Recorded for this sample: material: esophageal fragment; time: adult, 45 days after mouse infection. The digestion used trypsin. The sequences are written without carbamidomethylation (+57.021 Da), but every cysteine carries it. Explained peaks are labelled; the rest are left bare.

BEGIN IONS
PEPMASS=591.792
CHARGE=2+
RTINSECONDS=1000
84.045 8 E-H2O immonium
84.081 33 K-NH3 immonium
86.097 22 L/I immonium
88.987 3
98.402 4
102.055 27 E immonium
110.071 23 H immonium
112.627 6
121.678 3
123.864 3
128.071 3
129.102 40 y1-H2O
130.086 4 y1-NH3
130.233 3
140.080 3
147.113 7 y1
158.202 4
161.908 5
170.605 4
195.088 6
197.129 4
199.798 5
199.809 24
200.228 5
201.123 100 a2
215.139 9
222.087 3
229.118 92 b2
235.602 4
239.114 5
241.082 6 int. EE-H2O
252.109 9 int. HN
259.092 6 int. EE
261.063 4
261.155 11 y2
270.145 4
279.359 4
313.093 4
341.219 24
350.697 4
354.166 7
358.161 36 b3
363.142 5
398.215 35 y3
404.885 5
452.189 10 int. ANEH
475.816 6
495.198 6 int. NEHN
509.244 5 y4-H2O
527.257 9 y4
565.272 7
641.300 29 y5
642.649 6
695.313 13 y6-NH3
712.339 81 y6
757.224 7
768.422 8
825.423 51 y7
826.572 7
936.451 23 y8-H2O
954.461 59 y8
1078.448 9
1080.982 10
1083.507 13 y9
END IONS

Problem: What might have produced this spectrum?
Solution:
  VEELANEHNK (0.99)